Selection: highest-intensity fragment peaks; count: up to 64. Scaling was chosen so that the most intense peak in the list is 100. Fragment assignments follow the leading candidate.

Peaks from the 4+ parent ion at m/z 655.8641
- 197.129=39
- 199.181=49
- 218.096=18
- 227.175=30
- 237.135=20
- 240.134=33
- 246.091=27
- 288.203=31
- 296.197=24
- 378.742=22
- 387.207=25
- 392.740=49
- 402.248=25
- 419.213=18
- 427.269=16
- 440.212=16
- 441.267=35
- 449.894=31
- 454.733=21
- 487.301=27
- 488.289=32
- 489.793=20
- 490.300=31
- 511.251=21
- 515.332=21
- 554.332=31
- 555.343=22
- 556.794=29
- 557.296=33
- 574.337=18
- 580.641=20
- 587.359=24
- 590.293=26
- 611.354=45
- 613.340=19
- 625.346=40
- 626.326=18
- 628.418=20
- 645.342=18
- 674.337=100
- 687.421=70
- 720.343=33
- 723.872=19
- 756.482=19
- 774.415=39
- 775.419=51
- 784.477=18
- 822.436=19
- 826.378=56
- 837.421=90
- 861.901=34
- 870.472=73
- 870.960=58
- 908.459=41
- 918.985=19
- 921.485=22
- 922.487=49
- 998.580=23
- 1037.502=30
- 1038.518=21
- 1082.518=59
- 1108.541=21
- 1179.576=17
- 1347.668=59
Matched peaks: 288.203 is y2+, 625.346 is y5+, 837.421 is y7+, 419.213 is y7++, 908.459 is y8+, 454.733 is y8++, 1037.502 is y9+, 1108.541 is y10+, 1179.576 is y11+, 590.293 is y11++, 1347.668 is y13+, 674.337 is y13++, 449.894 is y13+++, 723.872 is y14++, 580.641 is y17+++, 918.985 is y18++, 645.342 is y19+++, 574.337 is b5+, 687.421 is b6+, 784.477 is b7+, 392.740 is b7++, 441.267 is b8++, 489.793 is b9++, 756.482 is a7+, 197.129 is internal PV, 199.181 is internal LL-CO, 227.175 is internal LL, 240.134 is internal PAA, 296.197 is internal PVV, 427.269 is internal KGQL, 440.212 is internal PAAAE, 488.289 is internal PPPPV, 490.300 is internal PPPVV, 511.251 is internal PAAAEA, 587.359 is internal PPPPVV
Call: FKGQLLPPPPVVPAAAEAPDHAELR
Confidence in the match: 0.99
Modifications: none; Chemical formula: C121H190N32O33; Monoisotopic mass: 2619.4173 Da; From protein: MAM domain-containing glycosylphosphatidylinositol anchor protein 1 (MDGA1, Q8NFP4); Location: 577-601; Organism: Homo sapiens; Order taken from the database: F1-L5, P10-V11, P13-A14, P19-D20, H21-E23, L24-R25

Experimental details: The study's record names Homo sapiens and Mus musculus. The sample: strain: hiPSC-derived induced neurons; material: induced neurons; time: 3 weeks; extract: postsynaptic density fraction. Peptides were generated by digestion with trypsin. Fragmentation was carried out by HCD, with Q Exactive as the instrument.